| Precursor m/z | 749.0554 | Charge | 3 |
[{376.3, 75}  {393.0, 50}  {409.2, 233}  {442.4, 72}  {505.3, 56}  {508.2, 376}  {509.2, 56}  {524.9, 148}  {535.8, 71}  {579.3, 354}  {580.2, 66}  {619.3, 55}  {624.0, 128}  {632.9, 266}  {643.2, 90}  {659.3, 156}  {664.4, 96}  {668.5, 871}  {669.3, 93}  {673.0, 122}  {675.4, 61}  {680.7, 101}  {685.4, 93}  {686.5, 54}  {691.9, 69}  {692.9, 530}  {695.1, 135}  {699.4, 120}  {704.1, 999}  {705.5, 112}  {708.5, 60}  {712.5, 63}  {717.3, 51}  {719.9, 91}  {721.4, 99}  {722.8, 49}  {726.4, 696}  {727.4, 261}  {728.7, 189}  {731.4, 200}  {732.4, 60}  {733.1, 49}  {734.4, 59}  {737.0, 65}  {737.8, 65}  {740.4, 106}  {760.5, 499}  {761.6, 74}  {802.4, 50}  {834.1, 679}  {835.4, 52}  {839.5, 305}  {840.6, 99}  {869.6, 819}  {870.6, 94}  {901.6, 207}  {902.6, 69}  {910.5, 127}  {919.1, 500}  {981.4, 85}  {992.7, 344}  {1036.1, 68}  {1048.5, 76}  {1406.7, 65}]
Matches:
  (+229.16)-AGIETTVM(+15.99)TDAAIFAVM(+15.99)SR - 0.99
Modified residues: a TMT 6/10/11-plex tag on the N-terminus, oxidation on M8 and oxidation on M17
Mass error: +4.9 ppm
Cleavages seen: 12 of 18
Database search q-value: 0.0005
Protein match: Translation initiation factor eIF2B subunit beta (EIF2B2, P49770)
Position in protein: 210-228
Measured neutral mass: 2244.144 Da
Order not fixed by the main ion series: A1-T6, T9-D10
Annotation:
b12++	704.1
b11++	668.5
b15++	869.6
y6	726.4
b14++	834.1
b16++	919.1
b13++	760.5
y4	508.2
y5	579.3
b17++	992.7
y7	839.5
b10++	632.9
y6 isotope	727.4
y3	409.2
b7	901.6
b11-H2O++	659.3
b8++	524.9
b12-H2O++	695.1
b10-H2O++	624.0
y8	910.5
y12++	673.0
y7 isotope	840.6
y9	981.4
b8	1048.5
b7 isotope	902.6
b18++	1036.1
y5 isotope	580.2
b12	1406.7
y4 isotope	509.2
b6	802.4

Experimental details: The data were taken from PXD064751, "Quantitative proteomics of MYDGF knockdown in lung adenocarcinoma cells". The sample was sourced from Homo sapiens. Protein in TEABC, TCEP reduction, MMTS alkylation, trypsin digestion, TMT 6-plex labelling and pooling; SCX fractionation then nano reversed-phase C18 LC-MS/MS on an Orbitrap Fusion Lumos. Protein digestion was performed with trypsin. The measurements used Orbitrap Fusion Lumos as the mass spectrometer and CID for fragmentation. Fragments were measured at unit resolution, so match them within 0.5 m/z.